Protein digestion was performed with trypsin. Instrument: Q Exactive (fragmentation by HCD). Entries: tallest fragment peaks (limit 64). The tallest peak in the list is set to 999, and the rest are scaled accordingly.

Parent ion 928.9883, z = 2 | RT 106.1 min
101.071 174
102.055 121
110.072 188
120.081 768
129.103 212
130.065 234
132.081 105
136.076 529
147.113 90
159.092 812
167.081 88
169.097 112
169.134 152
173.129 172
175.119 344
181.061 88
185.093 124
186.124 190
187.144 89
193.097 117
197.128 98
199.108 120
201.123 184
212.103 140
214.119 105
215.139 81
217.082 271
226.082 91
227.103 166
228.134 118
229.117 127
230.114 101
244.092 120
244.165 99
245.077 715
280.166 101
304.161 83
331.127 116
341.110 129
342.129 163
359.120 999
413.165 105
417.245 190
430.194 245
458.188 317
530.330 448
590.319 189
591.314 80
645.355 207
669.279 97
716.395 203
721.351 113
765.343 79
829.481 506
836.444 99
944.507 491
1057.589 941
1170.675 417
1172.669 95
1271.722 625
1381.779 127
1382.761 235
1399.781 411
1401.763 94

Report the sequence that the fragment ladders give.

For the precursor at m/z 928.9883 in charge state 2+, the neutral mass is 1855.962 Da.

y ladder, starting at 19.018 for water plus a proton, read from the C-terminus:
y1 175.119: +156.101 = R
y2 304.161: +129.042 = E
y3 417.245: +113.084 = L/I
y4 530.330: +113.085 = L/I
y5 645.355: +115.025 = D
y6 716.395: +71.040 = A
y7 829.481: +113.086 = L/I
y8 944.507: +115.026 = D
y9 1057.589: +113.082 = L/I
y10 1170.675: +113.086 = L/I
y11 1271.722: +101.047 = T
y12 1399.781: +128.059 = Q
Subtract the last y ion from the whole peptide (MH+): 457.19 = an unresolved gap

Take a proton (1.007) as the start and read the b series from the N-terminus:
b2 245.077: +244.070 = perhaps D + E, or M(+15.99) + P (order unknown)
b3 359.120: +114.043 = N
b4 458.188: +99.068 = V

What the steps support is [244.070 Da]NVQTLLDLADLLER; they leave the rest open. I and L are not distinguished.

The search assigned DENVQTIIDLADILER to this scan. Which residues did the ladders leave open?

DE weighs 244.070, for the gap of 244.070.
Whole peptide: calculated 1855.953 Da, measured 1855.962.

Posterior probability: 99%
Identified fragments: 101.071 = imm(Q) | 102.055 = imm(E) | 175.119 = y1 | 186.124 = int(NV-CO) | 187.144 = int(TI-CO) | 197.128 = int(TI-H2O) | 201.123 = int(ID-CO) | 212.103 = int(QT-H2O) | 214.119 = int(NV) | 215.139 = int(TI) | 217.082 = a2 | 226.082 = int(EN-H2O) | 228.134 = int(VQ) | 229.117 = int(ID) | 230.114 = int(QT) | 244.092 = int(EN) | 245.077 = b2 | 304.161 = y2 | 331.127 = a3 | 341.110 = b3-H2O | 359.120 = b3 | 417.245 = y3 | 430.194 = a4 | 458.188 = b4 | 530.330 = y4 | 645.355 = y5 | 669.279 = b6-H2O | 716.395 = y6 | 829.481 = y7 | 944.507 = y8 | 1057.589 = y9 | 1170.675 = y10 | 1271.722 = y11 | 1381.779 = y12-H2O | 1382.761 = y12-NH3 | 1399.781 = y12